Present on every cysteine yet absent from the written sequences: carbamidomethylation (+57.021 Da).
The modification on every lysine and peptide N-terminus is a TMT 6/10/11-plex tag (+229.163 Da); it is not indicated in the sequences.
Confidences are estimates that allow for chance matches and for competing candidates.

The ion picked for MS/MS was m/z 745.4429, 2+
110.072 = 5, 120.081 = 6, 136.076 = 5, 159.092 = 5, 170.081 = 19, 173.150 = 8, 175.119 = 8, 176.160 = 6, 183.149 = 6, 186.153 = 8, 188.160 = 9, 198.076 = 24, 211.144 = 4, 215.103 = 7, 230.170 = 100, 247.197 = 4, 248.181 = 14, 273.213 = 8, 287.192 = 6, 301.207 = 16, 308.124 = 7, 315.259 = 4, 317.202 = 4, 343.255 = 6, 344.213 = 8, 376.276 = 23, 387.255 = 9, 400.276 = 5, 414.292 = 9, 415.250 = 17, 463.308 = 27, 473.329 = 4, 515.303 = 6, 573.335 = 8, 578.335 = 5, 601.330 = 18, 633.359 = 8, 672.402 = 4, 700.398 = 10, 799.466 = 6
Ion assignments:
376.28,y1
463.31,y2
578.34,y3
287.19,b1
344.21,b2
415.25,b3
601.33,b4
700.40,b5
799.47,b6
387.26,a3
573.34,a4
672.40,a5
159.09,immonium W
230.17,whole tag
Suggested sequence: GGAWVVIDSK - 99%
Modified residues: only the fixed ones
Share of listed intensity explained: 54%
Backbone bonds with an ion: 9 of 9
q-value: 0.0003
Observed mass: 1488.871 Da
Order not shown by the fragments: none

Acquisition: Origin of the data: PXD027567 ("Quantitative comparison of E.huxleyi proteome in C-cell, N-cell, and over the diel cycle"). organism=Emiliania huxleyi. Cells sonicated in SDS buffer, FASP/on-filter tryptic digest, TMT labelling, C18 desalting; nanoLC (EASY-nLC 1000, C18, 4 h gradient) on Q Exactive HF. The protein sample was treated with trypsin for digestion. The instrument was Q Exactive HF, and the fragmentation method was HCD.